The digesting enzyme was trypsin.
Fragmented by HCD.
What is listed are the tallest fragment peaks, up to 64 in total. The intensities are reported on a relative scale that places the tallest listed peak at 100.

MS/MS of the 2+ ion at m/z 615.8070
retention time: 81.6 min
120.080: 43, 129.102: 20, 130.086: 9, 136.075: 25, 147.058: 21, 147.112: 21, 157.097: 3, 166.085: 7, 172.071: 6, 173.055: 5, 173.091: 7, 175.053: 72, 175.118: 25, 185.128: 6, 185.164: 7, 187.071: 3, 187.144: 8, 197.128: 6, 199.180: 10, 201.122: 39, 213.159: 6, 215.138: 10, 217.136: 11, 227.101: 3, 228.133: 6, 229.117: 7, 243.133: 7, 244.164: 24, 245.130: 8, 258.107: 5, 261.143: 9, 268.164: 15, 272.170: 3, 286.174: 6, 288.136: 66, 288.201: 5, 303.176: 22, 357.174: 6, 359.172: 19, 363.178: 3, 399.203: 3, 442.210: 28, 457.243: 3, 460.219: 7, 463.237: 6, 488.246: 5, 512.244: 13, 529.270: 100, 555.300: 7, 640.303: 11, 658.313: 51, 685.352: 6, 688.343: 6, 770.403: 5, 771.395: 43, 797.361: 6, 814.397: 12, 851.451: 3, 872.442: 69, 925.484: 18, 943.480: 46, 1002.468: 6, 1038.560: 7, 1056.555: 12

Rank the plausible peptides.
(+43.01)-MLATLEPEQR
Confidence: 0.99
Runners-up: none found

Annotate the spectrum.
147.058 a1, 173.091 internal-AT, 175.053 b1, 175.118 y1, 185.128 internal-LA, 187.144 internal-TL-CO, 197.128 internal-TL-H2O, 215.138 internal-TL, 227.101 internal-EP, 243.133 internal-LE, 258.107 internal-EQ, 268.164 internal-LAT-H2O, 286.174 internal-LAT, 288.136 b2, 303.176 y2, 359.172 b3, 442.210 b4-H2O, 460.219 b4, 463.237 y8-H2O++, 512.244 y4-NH3, 529.270 y4, 640.303 y5-H2O, 658.313 y5, 771.395 y6, 872.442 y7, 943.480 y8, 1038.560 y9-H2O, 1056.555 y9